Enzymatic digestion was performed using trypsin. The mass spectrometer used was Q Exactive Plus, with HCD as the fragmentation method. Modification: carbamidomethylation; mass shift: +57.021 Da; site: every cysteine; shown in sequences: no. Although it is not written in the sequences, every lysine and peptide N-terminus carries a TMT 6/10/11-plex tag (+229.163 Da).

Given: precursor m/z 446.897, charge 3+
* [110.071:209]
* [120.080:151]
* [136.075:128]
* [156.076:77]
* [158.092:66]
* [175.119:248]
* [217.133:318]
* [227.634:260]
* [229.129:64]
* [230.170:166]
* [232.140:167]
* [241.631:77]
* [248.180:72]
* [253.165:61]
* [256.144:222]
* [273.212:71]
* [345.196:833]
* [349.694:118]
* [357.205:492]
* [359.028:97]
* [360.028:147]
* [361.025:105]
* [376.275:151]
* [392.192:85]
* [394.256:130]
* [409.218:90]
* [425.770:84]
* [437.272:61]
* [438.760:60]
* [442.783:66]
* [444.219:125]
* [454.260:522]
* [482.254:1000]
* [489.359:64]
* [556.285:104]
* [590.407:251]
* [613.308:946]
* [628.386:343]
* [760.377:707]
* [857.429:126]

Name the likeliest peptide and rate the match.
DHPFGFYAR
Match confidence: very strong, 99%

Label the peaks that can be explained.
y1+ 175.119, y3+ 409.218, y4+ 556.285, y5+ 613.308, y6+ 760.377, y7+ 857.429, b1+ 345.196, b2+ 482.254, b2++ 241.631, y1-NH3+ 158.092, y2-NH3+ 229.129, y3-NH3+ 392.192, a2+ 454.260, immonium H 110.071, immonium F 120.080, immonium Y 136.075, tag ion 230.170

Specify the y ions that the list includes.
y1, y3, y4, y5, y6 and y7.

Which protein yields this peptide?
SUMO-conjugating enzyme UBC9 (CTHT_0063140, G0SEB3, Chaetomium thermophilum), residues 18 to 26.